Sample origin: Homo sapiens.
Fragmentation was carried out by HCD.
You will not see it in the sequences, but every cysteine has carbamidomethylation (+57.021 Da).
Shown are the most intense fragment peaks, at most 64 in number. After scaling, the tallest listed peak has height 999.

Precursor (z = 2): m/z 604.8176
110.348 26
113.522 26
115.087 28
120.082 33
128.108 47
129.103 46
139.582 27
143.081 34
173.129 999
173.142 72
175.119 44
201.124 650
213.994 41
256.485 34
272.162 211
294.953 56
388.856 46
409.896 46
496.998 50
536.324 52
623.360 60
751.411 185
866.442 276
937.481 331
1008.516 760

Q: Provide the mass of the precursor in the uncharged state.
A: It comes to 1207.621 Da, via (m/z − 1.00728) × 2.

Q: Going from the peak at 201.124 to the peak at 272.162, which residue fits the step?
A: Gap of 71.038 observed, consistent with residue mass 71.037 for alanine (A).

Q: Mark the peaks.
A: {"y(1)": 175.119, "y(4)": 536.324, "y(5)": 623.360, "y(6)": 751.411, "y(7)": 866.442, "y(8)": 937.481, "y(9)": 1008.516, "b(2)": 201.124, "b(3)": 272.162, "a(2)": 173.129, "int. AA-CO": 115.087, "int. AA": 143.081, "Imm-F": 120.082}

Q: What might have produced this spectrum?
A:
* TVAADQSFTIR - 0.99

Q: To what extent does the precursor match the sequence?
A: The deviation from the calculated m/z of 604.8171 is +0.8 ppm.

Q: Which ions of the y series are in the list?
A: y1, y4, y5, y6, y7, y8 and y9.

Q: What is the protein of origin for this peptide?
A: Ephrin type-A receptor 1 (EPHA1, P21709), residues 147 to 157.